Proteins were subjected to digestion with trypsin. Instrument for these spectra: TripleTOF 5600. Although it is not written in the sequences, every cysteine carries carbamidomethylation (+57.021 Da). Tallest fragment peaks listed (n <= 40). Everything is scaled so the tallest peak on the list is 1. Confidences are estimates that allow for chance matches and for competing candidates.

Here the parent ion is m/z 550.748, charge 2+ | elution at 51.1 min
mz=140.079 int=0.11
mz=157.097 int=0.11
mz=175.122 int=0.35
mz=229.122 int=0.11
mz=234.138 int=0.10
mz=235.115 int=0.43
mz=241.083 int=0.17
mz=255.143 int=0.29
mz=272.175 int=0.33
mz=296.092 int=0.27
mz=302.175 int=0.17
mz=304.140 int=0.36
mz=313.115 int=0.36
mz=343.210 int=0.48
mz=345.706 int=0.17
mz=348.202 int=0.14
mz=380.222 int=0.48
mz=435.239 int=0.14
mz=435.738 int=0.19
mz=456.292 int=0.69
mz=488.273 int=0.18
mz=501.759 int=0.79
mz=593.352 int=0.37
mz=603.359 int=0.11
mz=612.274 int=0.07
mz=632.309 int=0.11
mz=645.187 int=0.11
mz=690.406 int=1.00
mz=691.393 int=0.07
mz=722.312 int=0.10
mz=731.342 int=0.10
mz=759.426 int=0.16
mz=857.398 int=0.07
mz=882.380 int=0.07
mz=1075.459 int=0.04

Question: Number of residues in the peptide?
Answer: 9 residues.

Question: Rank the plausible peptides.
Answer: DQS[+79.9663]PHLAPR, probability 0.99

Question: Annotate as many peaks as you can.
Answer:
- y1, 175.12
- y2, 272.18
- y3, 343.21
- y4, 456.29
- y5, 593.35
- y6, 690.41
- y6^2, 345.71
- y7, 857.40
- y2-NH3, 255.14
- y7-H3PO4, 759.43
- y7-H3PO4^2, 380.22
- b3-H3PO4, 313.12
- b7-H3PO4, 731.34
- parent-H3PO4^2, 501.76
- int PHL, 348.20

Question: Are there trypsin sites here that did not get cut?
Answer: None were missed.

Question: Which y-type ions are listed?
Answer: y1, y2, y3, y4, y5, y6 and y7.

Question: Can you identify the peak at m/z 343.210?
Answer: What appears at m/z 343.210 is y3, namely the last 3 residues (APR), charge 1+.